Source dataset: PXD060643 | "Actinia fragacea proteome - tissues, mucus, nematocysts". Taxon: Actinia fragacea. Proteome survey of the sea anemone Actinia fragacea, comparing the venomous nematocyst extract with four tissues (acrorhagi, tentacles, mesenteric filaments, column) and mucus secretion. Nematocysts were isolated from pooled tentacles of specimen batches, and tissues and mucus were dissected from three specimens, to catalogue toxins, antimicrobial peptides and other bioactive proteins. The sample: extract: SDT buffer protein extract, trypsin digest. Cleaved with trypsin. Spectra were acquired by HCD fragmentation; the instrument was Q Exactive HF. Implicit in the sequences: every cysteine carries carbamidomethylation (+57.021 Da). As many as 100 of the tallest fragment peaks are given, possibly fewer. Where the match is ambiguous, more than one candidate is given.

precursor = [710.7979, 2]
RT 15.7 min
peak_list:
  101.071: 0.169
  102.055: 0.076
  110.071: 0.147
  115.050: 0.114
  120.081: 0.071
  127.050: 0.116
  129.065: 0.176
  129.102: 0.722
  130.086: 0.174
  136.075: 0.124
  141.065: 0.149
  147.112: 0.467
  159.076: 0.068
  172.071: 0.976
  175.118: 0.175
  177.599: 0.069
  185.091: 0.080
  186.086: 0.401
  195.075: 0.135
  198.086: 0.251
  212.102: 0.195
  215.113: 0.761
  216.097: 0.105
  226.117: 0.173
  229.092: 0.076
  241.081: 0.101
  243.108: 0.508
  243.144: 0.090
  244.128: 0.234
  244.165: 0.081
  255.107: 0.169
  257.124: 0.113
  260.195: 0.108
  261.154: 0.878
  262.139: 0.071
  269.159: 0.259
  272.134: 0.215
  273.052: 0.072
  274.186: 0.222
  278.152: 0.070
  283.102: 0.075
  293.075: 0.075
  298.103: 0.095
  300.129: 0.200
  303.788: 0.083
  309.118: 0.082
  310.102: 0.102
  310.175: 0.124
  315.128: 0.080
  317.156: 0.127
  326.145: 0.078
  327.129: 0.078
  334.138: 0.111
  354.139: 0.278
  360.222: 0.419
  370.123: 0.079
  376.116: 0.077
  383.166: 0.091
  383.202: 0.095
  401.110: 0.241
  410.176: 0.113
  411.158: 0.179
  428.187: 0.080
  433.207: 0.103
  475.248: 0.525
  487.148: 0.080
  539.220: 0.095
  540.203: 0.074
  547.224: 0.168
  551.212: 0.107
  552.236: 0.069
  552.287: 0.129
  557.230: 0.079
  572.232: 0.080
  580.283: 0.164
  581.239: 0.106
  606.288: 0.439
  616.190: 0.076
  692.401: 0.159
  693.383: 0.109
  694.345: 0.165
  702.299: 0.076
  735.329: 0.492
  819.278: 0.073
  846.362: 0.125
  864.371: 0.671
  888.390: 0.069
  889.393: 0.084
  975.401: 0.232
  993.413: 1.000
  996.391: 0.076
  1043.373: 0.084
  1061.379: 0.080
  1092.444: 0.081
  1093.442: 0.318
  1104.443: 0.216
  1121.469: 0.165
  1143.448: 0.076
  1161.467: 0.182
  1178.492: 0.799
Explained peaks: 147.112 (y1) | 261.154 (y2) | 360.222 (y3) | 475.248 (y4) | 606.288 (y5) | 115.050 (b2) | 186.086 (b3) | 257.124 (b4) | 1061.379 (b11) | 129.102 (y1-H2O) | 130.086 (y1-NH3) | 243.144 (y2-H2O) | 244.128 (y2-NH3) | 1043.373 (b11-H2O) | 315.128 (int GQE) | 376.116 (int EDM) | 101.071 (Imm-Q) | 102.055 (Imm-E)
Top candidate: GGAAGQEEDMDVNK
How sure: 90%
Modified residues: none
Precursor error: -8.7 ppm
Matched intensity: 26%
Bond coverage: 8 of 13